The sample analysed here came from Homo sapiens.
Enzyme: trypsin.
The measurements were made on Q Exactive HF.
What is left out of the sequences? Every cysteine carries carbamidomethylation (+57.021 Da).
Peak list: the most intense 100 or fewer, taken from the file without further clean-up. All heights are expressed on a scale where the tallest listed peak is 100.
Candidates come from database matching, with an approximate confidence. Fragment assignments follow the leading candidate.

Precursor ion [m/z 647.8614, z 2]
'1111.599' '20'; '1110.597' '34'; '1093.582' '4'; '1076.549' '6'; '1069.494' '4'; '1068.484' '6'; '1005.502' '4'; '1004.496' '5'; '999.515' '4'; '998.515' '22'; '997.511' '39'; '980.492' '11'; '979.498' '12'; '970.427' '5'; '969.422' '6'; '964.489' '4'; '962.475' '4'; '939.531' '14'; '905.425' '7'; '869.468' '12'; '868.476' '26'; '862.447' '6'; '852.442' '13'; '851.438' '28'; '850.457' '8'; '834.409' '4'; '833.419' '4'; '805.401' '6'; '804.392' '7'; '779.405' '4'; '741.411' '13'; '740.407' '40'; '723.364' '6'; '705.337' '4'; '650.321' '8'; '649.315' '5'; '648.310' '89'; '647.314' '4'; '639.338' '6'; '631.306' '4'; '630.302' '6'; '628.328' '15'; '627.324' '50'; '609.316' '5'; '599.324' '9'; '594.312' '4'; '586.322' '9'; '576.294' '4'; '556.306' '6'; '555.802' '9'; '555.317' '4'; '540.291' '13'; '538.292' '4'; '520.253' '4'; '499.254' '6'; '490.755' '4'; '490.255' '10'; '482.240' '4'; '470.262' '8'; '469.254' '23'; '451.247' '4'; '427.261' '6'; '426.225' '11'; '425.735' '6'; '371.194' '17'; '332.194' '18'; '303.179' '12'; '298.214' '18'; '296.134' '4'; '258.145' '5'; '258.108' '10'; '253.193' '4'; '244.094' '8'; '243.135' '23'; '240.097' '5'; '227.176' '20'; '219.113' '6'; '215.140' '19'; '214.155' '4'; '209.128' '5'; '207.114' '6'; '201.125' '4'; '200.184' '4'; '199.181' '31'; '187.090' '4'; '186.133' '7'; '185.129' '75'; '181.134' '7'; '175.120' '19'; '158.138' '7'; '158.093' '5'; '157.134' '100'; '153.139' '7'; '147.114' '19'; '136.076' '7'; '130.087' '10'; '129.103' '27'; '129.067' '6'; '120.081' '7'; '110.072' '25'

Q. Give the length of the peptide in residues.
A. It has 12 residues.

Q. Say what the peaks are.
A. y1 147.114, y3 332.194, y4 469.254, y5 540.291, y6 627.324, y7 740.407, y9 997.511, y9(2+) 499.254, y10 1110.597, y10(2+) 555.802, b2 185.129, b3 298.214, b4 427.261, b5 555.317, y1-H2O 129.103, y1-NH3 130.087, y2-NH3 258.145, y4-H2O 451.247, y6-H2O 609.316, y8-H2O 850.457, y8-NH3 851.438, y8-H2O(2+) 425.735, y8-NH3(2+) 426.225, y9-H2O 979.498, y9-H2O(2+) 490.255, b5-NH3 538.292, a2 157.134, internal-IL-CO 199.181, internal-IS 201.125, internal-LE-CO 215.140, internal-IL 227.176, internal-EQ-H2O 240.097, internal-LE 243.135, internal-EQ 258.108, internal-SAH 296.134, internal-LEQ 371.194, imm H 110.072, a2 M+1 158.138, b2 M+1 186.133, internal-IL-CO M+1 200.184, y9-H2O(2+) M+1 490.755, y10(2+) M+1 556.306, y6 M+1 628.328, y7 M+1 741.411, y8-NH3 M+1 852.442, y9 M+1 998.515, y9 M+2 999.515, y10 M+1 1111.599

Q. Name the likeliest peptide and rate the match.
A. AILEQISAHGQK
Match probability: 99%

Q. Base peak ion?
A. What appears at m/z 157.134 is a2, namely the first 2 residues (AI), charge 1+, minus CO.

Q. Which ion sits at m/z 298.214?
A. Identity of m/z 298.214: b3 - the first 3 residues (AIL), charge 1+.

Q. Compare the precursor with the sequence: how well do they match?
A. Calc. m/z 647.8593, error +3.2 ppm.

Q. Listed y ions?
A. y1, y3, y4, y5, y6, y7, y9 and y10.